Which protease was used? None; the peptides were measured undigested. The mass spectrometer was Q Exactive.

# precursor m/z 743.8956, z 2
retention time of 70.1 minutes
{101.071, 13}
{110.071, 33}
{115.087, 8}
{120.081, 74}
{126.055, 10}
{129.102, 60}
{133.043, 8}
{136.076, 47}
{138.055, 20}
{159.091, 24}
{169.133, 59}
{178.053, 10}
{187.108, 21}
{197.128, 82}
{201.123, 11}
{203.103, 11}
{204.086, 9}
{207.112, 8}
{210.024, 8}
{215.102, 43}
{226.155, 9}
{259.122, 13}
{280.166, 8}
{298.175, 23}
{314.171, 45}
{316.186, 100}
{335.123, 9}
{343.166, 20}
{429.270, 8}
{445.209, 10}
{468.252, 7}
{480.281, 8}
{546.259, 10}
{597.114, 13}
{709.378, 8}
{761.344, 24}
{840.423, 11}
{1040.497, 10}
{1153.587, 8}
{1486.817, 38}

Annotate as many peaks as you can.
{"y3 +PVT": 316.19, "y4 +L": 429.27, "b2 +DV": 215.10, "b3 +V": 314.17, "b4 +M": 445.21, "b5 +T": 546.26, "b7 +QS": 761.34, "y2-H2O": 201.12, "y3-H2O": 298.18, "b10-H2O": 1040.50, "b11-H2O": 1153.59, "a2": 187.11, "imm(Q)": 101.07}

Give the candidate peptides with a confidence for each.
DVVMTQSPLSLPVT
Confidence in the match: 0.99